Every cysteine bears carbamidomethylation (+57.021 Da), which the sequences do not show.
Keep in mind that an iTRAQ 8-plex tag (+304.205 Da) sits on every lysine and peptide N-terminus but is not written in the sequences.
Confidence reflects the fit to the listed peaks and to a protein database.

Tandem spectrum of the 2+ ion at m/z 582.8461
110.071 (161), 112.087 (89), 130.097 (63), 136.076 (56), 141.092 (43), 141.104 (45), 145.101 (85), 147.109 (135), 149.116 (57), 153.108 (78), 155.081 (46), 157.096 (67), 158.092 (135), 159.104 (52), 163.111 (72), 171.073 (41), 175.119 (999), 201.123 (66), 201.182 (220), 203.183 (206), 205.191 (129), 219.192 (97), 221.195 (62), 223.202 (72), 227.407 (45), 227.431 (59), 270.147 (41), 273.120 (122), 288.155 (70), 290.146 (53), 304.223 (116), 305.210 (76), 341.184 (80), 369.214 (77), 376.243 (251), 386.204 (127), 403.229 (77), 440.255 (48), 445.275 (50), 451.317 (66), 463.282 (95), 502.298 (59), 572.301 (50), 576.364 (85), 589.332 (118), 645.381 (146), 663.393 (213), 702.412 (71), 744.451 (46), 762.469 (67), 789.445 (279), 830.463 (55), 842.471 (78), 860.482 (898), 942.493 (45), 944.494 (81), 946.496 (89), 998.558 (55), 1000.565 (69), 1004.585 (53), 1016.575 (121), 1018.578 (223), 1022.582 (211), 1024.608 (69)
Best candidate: ASLSVLDR 99%
Molecular formula: C43[13C]7H89N14[15N]O16; Precursor mass error: -3.5 ppm; Intensity explained: 39%; Bonds covered: 7 of 7; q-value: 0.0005; Taxon: Capra hircus
Peak labels:
mz,ion
175.119,y1
290.146,y2
403.229,y3
502.298,y4
589.332,y5
702.412,y6
789.445,y7
463.282,b2
576.364,b3
663.393,b4
762.469,b5
158.092,y1-NH3
273.120,y2-NH3
386.204,y3-NH3
572.301,y5-NH3
445.275,b2-H2O
645.381,b4-H2O
744.451,b5-H2O
288.155,SLS internal
112.087,imm. R-NH3
305.210,intact tag

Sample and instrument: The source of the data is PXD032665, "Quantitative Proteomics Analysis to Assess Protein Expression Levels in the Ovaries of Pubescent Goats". The material is from Capra hircus. Sample conditions: strain: Anhui white goat; material: ovary; itraq mix: prepubertal and pubertal ovaries. Digestion enzyme: trypsin. Recorded on Q Exactive HF.